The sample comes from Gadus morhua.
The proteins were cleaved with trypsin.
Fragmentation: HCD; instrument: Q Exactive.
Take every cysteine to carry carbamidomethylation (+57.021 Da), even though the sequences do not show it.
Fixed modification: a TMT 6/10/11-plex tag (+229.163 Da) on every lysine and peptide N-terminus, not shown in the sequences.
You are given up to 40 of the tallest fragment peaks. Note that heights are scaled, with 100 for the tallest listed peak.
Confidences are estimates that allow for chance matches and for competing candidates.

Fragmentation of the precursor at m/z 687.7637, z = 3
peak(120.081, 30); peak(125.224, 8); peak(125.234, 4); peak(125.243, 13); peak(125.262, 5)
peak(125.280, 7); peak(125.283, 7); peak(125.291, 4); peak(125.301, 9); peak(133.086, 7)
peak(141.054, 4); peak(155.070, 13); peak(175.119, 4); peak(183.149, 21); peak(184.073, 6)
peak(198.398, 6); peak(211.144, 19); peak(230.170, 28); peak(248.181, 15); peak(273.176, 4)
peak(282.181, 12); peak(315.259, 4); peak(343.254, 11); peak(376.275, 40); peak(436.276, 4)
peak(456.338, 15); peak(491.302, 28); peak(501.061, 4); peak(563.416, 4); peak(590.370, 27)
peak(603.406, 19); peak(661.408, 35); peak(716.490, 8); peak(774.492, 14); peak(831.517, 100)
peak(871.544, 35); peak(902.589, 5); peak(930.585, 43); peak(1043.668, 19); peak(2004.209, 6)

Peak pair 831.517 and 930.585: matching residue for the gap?
Gap of 99.068 observed, consistent with residue mass 99.068 for valine (V).

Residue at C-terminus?
Lysine (K).

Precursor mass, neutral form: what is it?
2060.269 Da, from (m/z − 1.00728) × 3.

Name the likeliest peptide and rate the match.
- ILFLDVLFPLAVDK: 0.99

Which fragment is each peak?
376.275 is y1, 491.302 is y2, 590.370 is y3, 661.408 is y4, 774.492 is y5, 871.544 is y6, 436.276 is y6 2+, 343.254 is b1, 456.338 is b2, 603.406 is b3, 716.490 is b4, 831.517 is b5, 930.585 is b6, 1043.668 is b7, 315.259 is a1, 902.589 is a6, 183.149 is internal PL-CO, 211.144 is internal PL, 282.181 is internal PLA, 120.081 is F immonium, 230.170 is cleaved tag

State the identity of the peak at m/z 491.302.
Peak at m/z 491.302, assigned y2: the last 2 residues (DK), charge 1+.

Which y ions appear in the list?
y1, y2, y3, y4, y5 and y6.

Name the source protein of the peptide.
UDP-glucose ceramide glucosyltransferase-like 1 (UGGT2, A0A8C5FNT6), residues 1310 to 1323 (not unique: other genes encoding it, 10).

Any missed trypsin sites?
No.